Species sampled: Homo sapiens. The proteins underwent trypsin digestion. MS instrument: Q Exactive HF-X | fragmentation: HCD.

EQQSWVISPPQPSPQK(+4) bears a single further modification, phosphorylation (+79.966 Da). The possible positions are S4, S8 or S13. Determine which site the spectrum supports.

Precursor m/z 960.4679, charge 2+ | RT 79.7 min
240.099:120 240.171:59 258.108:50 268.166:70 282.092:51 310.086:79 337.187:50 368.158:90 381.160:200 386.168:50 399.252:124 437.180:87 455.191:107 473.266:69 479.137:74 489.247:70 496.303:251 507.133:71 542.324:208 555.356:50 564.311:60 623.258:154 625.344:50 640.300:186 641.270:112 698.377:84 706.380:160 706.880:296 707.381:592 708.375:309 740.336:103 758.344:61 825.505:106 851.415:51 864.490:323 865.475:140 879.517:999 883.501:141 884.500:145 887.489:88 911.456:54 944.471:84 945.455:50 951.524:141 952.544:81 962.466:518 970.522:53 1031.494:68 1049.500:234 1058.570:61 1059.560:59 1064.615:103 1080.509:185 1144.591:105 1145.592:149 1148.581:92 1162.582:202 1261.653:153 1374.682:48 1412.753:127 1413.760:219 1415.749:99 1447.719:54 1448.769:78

Placement on S13 fits y5 at 640.300 and y8 at 962.466; placement on S8 does not. S13 fits y8 at 962.466, y9 at 1049.500 and y10 at 1162.582; the alternative, S4, fails to. Assigned site S13: EQQSWVISPPQPS(ph)PQK(+4).

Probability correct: 0.99
Peak identities: 962.466 (y8) | 864.490 (y8-H3PO4) | 1049.500 (y9) | 542.324 (y5-H3PO4) | 1162.582 (y10) | 640.300 (y5) | 1261.653 (y11) | 951.524 (y9-H3PO4) | 240.099 (b2-H2O) | 641.270 (b5-H2O) | 455.191 (b4-H2O) | 740.336 (b6-H2O) | 1064.615 (y10-H3PO4) | 368.158 (b3-H2O) | 1031.494 (y9-H2O) | 758.344 (b6) | 1447.719 (y12) | 386.168 (b3) | 258.108 (b2)